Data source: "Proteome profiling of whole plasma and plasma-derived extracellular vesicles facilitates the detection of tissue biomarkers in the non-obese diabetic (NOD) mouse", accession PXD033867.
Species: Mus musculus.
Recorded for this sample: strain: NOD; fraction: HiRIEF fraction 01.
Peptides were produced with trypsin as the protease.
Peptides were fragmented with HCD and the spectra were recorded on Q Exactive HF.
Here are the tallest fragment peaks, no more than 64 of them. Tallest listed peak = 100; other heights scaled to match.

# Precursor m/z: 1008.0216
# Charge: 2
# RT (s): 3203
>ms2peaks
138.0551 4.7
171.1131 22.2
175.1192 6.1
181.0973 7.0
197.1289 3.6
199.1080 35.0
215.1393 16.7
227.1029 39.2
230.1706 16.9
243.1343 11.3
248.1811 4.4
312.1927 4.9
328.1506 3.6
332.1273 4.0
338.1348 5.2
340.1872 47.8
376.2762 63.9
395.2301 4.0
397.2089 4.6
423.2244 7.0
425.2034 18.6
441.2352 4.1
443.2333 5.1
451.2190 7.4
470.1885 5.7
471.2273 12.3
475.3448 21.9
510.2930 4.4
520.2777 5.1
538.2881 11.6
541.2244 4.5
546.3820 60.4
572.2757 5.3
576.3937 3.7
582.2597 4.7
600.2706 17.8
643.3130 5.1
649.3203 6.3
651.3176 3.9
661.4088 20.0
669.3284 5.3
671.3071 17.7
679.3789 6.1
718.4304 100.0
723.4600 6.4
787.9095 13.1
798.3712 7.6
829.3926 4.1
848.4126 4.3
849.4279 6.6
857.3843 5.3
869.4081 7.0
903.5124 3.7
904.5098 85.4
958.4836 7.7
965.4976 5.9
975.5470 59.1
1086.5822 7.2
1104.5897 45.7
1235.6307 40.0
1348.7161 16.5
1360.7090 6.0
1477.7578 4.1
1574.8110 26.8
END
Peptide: ELPTPELMEAWGDAVK(tmt) (99%)
Modifications: a TMT 6/10/11-plex tag on K16 | Chemical formula: C88[13C]4H144N19[15N]O28S | Calculated monoisotopic mass: 2014.0284 Da | Precursor mass error: +0.1 ppm | Matched intensity: 86% | Source protein: Complement component C8 beta chain (C8b, Q8BH35) | Residues: 441-456 | Order not shown by the fragments: E1-L2
Peak assignments: 376.28 [y1] | 475.34 [y2] | 546.38 [y3] | 661.41 [y4] | 718.43 [y5] | 904.51 [y6] | 975.55 [y7] | 1104.59 [y8] | 1235.63 [y9] | 1348.72 [y10] | 1477.76 [y11] | 1574.81 [y12] | 787.91 [y12^2] | 243.13 [b2] | 340.19 [b3] | 441.24 [b4] | 538.29 [b5] | 1086.58 [y8-H2O] | 423.22 [b4-H2O] | 520.28 [b5-H2O] | 649.32 [b6-H2O] | 215.14 [a2] | 312.19 [a3] | 510.29 [a5] | 171.11 [int(AV)] | 181.10 [int(PT-H2O)] | 199.11 [int(PT)] | 227.10 [int(PE)] | 328.15 [int(TPE)] | 332.13 [int(MEA)] | 425.20 [int(PTPE)] | 471.23 [int(PELM)] | 600.27 [int(PELME)] | 669.33 [int(PTPELM)] | 671.31 [int(PELMEA)] | 230.17 [tag ion]